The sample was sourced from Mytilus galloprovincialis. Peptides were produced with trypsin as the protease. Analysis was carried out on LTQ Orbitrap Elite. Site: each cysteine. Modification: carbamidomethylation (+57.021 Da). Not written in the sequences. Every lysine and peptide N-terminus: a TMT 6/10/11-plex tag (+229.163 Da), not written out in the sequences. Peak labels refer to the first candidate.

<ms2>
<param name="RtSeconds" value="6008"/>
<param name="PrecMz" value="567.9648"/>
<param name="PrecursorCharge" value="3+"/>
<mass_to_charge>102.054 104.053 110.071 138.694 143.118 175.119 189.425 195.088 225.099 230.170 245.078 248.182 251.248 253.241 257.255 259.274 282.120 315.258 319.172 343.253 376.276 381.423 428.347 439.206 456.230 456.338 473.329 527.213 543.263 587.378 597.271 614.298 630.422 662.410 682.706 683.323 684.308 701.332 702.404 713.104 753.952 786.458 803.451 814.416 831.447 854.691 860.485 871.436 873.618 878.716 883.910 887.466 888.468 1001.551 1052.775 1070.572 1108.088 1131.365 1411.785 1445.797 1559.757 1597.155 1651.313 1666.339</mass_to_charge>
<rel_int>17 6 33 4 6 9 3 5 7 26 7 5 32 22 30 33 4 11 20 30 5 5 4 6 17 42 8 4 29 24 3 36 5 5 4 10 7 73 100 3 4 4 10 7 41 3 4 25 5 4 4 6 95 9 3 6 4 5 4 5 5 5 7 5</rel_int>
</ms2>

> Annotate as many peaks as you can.
175.119 = y1+; 319.172 = y3+; 456.230 = y4+; 543.263 = y5+; 614.298 = y6+; 701.332 = y7+; 814.416 = y8+; 871.436 = y9+; 343.253 = b1+; 456.338 = b2+; 587.378 = b3+; 702.404 = b4+; 831.447 = b5+; 888.468 = b6+; 1001.551 = b7+; 439.206 = y4-NH3+; 597.271 = y6-NH3+; 683.323 = y7-H2O+; 684.308 = y7-NH3+; 1070.572 = b8-H2O+; 315.258 = a1+; 428.347 = a2+; 803.451 = a5+; 195.088 = int(HG); 225.099 = int(SH); 245.078 = int(DE); 282.120 = int(SHG); 102.054 = immonium E; 104.053 = immonium M; 110.071 = immonium H; 230.170 = whole tag

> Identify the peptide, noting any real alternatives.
{"LLMDEGLSASHGSR": "very high, 99%"}

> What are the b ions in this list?
b1, b2, b3, b4, b5, b6 and b7.

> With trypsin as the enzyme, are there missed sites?
The peptide contains none.